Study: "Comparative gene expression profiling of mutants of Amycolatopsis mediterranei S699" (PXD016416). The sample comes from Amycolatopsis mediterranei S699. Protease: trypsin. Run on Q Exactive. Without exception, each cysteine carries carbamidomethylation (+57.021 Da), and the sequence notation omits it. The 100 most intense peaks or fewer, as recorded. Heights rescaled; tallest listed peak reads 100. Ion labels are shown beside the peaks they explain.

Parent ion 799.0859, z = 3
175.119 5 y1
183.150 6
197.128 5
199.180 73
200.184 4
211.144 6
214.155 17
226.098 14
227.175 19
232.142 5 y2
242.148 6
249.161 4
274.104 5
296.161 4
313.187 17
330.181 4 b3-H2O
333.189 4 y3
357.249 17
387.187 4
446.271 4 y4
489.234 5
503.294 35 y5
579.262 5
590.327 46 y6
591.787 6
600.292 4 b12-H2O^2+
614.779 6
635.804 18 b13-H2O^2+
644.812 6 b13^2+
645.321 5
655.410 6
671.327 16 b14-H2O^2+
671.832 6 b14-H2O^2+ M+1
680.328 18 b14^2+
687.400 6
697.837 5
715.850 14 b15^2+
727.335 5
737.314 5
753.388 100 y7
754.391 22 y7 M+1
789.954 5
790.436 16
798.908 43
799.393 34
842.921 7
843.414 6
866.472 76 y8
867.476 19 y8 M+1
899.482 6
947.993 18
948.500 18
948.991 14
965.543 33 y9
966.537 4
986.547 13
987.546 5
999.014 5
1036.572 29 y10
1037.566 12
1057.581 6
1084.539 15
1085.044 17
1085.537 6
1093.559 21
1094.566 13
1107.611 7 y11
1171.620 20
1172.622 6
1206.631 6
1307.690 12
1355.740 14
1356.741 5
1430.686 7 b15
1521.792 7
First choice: LSFPSSHATSTTAAAVLYSGLTGR - good, 90%
PTMs: none; Theoretical neutral mass: 2394.2179 Da; Matched intensity: 44%; Backbone bonds with an ion: 11 of 23; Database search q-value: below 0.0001; Stretches of unproven order: L1-A13
Further peaks fit a co-eluting peptide: QIAINAGLEGGVVVEK [z=2] - 242.148 (b2); 313.187 (b3); 687.400 (y7); 986.547 (y10); 1057.581 (y11)